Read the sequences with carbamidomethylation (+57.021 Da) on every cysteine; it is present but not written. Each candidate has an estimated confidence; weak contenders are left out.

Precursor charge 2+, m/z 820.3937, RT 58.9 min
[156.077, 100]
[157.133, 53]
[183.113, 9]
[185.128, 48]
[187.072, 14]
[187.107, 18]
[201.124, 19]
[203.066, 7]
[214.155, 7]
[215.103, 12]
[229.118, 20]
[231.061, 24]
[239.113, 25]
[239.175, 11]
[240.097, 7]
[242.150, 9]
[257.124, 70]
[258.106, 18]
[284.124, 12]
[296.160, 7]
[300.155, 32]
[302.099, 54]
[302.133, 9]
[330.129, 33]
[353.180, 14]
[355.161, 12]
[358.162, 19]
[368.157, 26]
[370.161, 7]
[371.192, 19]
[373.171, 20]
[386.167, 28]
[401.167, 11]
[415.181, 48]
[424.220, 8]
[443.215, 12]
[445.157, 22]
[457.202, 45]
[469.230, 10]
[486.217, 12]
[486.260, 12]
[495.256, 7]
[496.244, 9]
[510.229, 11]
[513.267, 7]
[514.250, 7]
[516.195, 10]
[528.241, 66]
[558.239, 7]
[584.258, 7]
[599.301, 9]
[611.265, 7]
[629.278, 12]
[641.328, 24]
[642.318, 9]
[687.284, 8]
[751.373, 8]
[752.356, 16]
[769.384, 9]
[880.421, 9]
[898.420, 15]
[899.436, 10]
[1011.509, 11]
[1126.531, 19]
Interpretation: LADDVDLEQIAAETH (99%)
Chemical formula: C69H110N18O28; Mass error: -0.5 ppm; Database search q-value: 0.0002; From protein: Cell division control protein 48 (MMYC01_207717, A0A175VYV0); Taxon: Madurella mycetomatis; Precursor neutral mass: 1638.773 Da; Specificity: one end was not made by the enzyme; Stretches of unproven order: L1-A2
Fragment assignments:
y1	156.077
y2	257.124
y3	386.167
y4	457.202
y5	528.241
y6	641.328
y7	769.384
y8	898.420
y9	1011.509
y10	1126.531
b2	185.128
b3	300.155
b4	415.181
b5	514.250
b6	629.278
y2-H2O	239.113
y3-H2O	368.157
y5-H2O	510.229
y7-H2O	751.373
y7-NH3	752.356
y8-H2O	880.421
b5-H2O	496.244
b6-H2O	611.265
a2	157.133
int. AD	187.072
int. DV-CO	187.107
int. DL-CO	201.124
int. DD-CO	203.066
int. QI-CO	214.155
int. DV	215.103
int. DL	229.118
int. DD	231.061
int. QI	242.150
int. AET-H2O	284.124
int. ADD	302.099
int. AET	302.133
int. DDV	330.129
int. LEQ-H2O	353.180
int. DLE	358.162
int. LEQ	371.192
int. AAET	373.171
int. ADDV	401.167
int. DVDL	443.215
int. DDVD	445.157
int. DLEQ	486.217

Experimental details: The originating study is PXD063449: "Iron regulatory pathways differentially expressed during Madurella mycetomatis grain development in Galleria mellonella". Source organism: Madurella mycetomatis. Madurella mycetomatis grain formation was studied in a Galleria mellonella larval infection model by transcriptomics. Recorded for this sample: strain: MM55; material: mycelia; treatment: iron limitation; time: 7 days; medium: iron-deplete yeast nitrogen base with glucose and glutamine, pH 6.5; extract: SDS lysate, FASP tryptic digest. Proteins were cut into peptides with trypsin. MS2 spectra: HCD, acquired on Q Exactive.